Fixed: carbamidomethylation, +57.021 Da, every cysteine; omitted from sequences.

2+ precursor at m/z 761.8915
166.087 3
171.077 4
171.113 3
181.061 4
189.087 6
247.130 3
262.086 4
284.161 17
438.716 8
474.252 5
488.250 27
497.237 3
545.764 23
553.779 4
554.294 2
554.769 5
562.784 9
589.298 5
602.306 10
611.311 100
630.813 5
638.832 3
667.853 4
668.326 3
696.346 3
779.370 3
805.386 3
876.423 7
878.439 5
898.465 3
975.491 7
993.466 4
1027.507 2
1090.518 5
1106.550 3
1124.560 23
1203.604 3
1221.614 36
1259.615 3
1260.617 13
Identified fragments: 247.13 y2 +DL; 554.29 y5 +HAV; 898.47 y8 +TKD; 1027.51 y9 +E; 1124.56 y10 +P; 562.78 y10(2+); 1221.61 y11 +P; 611.31 y11(2+); 667.85 y12(2+) +L; 189.09 b2 +ST; 1106.55 b10; 553.78 b10(2+); 589.30 b11(2+) +A; 638.83 b12(2+) +V; 696.35 b13(2+) +D; 1203.60 y11-H2O; 602.31 y11-H2O(2+); 171.08 b2-H2O; 284.16 b3-H2O; 171.11 AV internal; 668.33 PPETKD internal
Ranking: {"STLPPETKDHAVDL": "high, 99%"}
Modifications: none | Matched intensity: 64% | Observed mass: 1521.768 Da

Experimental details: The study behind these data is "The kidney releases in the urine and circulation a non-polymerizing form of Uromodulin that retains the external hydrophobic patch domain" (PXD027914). The biological source of the sample is Homo sapiens. Sample conditions: method: Orbitrap Fusion Lumos, chymotrypsin digest, EThcD. Protease for the digest: chymotrypsin. The fragments were produced by HCD.